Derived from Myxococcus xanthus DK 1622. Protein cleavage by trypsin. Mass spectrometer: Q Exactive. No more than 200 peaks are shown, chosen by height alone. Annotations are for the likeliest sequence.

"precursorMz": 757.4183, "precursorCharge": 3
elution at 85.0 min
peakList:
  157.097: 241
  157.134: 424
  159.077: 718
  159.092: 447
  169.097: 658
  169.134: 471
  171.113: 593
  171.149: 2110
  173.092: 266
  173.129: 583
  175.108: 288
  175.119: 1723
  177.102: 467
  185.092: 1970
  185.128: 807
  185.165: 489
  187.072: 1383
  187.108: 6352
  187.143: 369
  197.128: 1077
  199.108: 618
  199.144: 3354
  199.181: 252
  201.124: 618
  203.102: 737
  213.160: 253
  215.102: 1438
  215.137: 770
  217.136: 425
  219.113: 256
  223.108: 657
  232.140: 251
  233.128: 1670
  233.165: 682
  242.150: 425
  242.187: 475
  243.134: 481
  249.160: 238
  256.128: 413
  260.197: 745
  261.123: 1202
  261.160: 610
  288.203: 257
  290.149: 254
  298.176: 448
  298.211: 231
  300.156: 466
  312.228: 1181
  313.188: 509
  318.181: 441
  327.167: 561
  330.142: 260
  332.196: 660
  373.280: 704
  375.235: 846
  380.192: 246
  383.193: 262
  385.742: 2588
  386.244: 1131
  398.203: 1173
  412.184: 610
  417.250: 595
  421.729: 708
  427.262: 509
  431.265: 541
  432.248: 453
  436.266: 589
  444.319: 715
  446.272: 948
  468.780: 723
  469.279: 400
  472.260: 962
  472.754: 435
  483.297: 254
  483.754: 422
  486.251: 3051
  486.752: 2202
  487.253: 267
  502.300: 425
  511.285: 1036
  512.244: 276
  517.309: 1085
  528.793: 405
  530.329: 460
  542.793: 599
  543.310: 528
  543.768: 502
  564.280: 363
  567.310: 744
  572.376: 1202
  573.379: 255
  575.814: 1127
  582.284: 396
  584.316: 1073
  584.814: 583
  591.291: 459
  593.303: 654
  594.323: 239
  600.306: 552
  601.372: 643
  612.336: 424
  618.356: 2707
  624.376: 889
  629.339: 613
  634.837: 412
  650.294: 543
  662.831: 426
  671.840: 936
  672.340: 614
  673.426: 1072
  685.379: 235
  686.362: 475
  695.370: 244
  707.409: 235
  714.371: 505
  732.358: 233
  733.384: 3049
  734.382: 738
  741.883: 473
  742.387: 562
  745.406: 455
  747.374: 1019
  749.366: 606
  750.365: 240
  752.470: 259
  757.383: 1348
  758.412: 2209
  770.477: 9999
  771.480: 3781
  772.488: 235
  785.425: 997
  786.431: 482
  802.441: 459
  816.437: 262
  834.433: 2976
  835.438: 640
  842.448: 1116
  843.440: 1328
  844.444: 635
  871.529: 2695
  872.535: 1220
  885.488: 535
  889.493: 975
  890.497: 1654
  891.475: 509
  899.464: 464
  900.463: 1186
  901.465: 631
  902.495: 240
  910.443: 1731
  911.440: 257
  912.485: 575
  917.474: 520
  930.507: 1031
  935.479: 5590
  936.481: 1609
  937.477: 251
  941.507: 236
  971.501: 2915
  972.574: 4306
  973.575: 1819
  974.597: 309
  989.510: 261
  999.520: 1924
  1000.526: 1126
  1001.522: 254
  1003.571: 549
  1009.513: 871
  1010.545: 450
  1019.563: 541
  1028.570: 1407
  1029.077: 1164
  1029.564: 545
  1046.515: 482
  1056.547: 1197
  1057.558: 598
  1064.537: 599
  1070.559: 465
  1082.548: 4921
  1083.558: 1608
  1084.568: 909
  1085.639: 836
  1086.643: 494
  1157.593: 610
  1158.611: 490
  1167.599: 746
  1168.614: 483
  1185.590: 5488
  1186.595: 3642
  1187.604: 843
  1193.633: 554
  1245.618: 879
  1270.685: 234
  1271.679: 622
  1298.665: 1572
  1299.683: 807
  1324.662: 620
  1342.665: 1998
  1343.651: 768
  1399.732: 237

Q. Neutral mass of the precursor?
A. 2269.233 Da [(m/z − 1.00728) × 3].

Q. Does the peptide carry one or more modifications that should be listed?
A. No, nothing to report.

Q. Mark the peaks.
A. 260.197 y2, 373.280 y3, 187.143 y3++, 444.319 y4, 572.376 y6, 673.426 y7, 770.477 y8, 385.742 y8++, 871.529 y9, 436.266 y9++, 972.574 y10, 930.507 y18++, 1028.570 y20++, 215.102 b2, 843.440 b7, 900.463 b8, 999.520 b9, 1056.547 b10, 1185.590 b11, 593.303 b11++, 1298.665 b12, 1399.732 b13, 242.187 y2-H2O, 752.470 y8-H2O, 427.262 y9-H2O++, 1019.563 y20-H2O++, 741.883 b14-H2O++, 187.108 a2, 1157.593 a11, 1270.685 a12, 256.128 PTG internal, 298.211 ALL internal, 300.156 GEL internal, 313.188 GAAL internal, 327.167 PTGA internal, 398.203 PTGAA internal, 511.285 PTGAAL internal, 629.339 PVRFE internal, 686.362 PVRFEG internal, 386.244 y8++ isotope, 573.379 y6 isotope, 742.387 b14-H2O++ isotope, 771.480 y8 isotope, 772.488 y8 2nd isotope, 844.444 b7 isotope, 872.535 y9 isotope, 901.465 b8 isotope, 973.575 y10 isotope, 1000.526 b9 isotope, 1001.522 b9 2nd isotope, 1029.077 y20++ isotope, 1057.558 b10 isotope, 1186.595 b11 isotope, 1187.604 b11 2nd isotope

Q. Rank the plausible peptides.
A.
1. DVPVRFEGVGELTTPTGAALLK (firm)
Apparently also in the isolation window: VVIFAAGTGNPYFTTDTAASLR, 3+, precursor 758.06. Ions: 175.119 y1, 199.144 b2, 288.203 y2, 312.228 b3, 375.235 y3, 446.272 y4, 517.309 y5, 601.372 b6, 618.356 y6, 733.384 y7, 834.433 y8, 935.479 y9, 1082.548 y10, 1245.618 y11, 1342.665 y12